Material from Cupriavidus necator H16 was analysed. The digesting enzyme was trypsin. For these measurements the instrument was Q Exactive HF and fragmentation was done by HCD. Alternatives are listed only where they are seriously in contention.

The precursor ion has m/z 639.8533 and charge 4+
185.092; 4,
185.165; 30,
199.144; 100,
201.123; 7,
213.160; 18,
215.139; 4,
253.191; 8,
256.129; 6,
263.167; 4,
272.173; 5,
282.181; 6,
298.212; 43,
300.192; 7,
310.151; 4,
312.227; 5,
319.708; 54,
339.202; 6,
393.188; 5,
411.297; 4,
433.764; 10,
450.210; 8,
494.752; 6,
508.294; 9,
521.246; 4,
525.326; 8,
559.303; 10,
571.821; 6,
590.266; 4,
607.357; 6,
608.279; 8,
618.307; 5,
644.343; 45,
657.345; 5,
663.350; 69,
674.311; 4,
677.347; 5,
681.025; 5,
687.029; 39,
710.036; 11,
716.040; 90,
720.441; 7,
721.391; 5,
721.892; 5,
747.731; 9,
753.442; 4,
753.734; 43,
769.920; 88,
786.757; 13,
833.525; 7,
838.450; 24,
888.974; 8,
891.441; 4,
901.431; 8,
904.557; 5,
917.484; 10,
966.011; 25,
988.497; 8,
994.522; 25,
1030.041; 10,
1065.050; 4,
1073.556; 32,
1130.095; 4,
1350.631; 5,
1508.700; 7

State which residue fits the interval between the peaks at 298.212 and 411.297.
The gap comes to 113.085. The residue that fits is leucine or isoleucine (L/I), residue mass 113.084.

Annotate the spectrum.
272.173 -> y2 | 525.326 -> y4 | 263.167 -> y4++ | 319.708 -> y5++ | 753.442 -> y6 | 433.764 -> y7++ | 571.821 -> y9++ | 721.391 -> y12++ | 769.920 -> y13++ | 838.450 -> y14++ | 559.303 -> y14+++ | 888.974 -> y15++ | 917.484 -> y16++ | 966.011 -> y17++ | 644.343 -> y17+++ | 994.522 -> y18++ | 663.350 -> y18+++ | 1030.041 -> y19++ | 687.029 -> y19+++ | 1073.556 -> y20++ | 716.040 -> y20+++ | 1130.095 -> y21++ | 753.734 -> y21+++ | 786.757 -> y22+++ | 199.144 -> b2 | 298.212 -> b3 | 411.297 -> b4 | 508.294 -> y4-NH3 | 185.165 -> int(VL-CO) | 201.123 -> int(LS) | 213.160 -> int(VL) | 256.129 -> int(PGT) | 282.181 -> int(VLS-H2O) | 300.192 -> int(VLS) | 312.227 -> int(VVL) | 393.188 -> int(PGTH) | 721.892 -> y12++ iso1

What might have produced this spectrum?
VVVLSAGPGTHPIGEFEIDLPRPR
Probability correct: 99%